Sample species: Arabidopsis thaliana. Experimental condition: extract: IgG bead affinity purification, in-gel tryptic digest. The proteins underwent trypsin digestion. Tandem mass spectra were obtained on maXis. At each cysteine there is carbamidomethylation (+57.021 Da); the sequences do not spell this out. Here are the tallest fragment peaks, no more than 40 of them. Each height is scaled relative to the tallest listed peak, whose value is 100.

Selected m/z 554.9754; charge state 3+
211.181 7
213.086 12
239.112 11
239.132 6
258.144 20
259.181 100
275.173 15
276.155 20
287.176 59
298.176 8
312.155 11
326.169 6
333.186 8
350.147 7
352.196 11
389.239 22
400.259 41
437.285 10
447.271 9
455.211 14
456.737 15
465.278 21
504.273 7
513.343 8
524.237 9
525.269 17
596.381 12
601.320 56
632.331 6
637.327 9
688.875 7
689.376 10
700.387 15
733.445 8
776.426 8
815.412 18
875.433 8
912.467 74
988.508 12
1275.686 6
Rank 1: [+26.0157]-LFLLTHPDVPDIEK (confidence 90%)
PTMs: an acetaldehyde adduct on the N-terminus | Theoretical neutral mass: 1661.9029 Da | Mass error: +0.9 ppm | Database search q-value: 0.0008 | Protein match: 26S proteasome non-ATPase regulatory subunit 6 homolog (RPN7, Q93Y35) | Protein positions: 19-32 | Organism: Arabidopsis thaliana | Measured neutral mass: 1661.904 Da
Peak identities: 259.181 [a2], 912.467 [y8], 287.176 [b2], 601.320 [y5], 400.259 [b3], 389.239 [y3], 276.155 [y2], 258.144 [y2-H2O], 815.412 [y7], 525.269 [y9++], 456.737 [y8++], 700.387 [y6], 455.211 [PDIE internal], 213.086 [PD internal], 596.381 [b5-H2O], 312.155 [PDV internal], 352.196 [LTH internal], 239.112 [TH internal], 689.376 [y12++ isotope], 524.237 [PDVPD internal], 513.343 [b4], 733.445 [b6-H2O], 688.875 [y12++], 350.147 [HPD internal], 632.331 [y11++], 326.169 [PDI internal]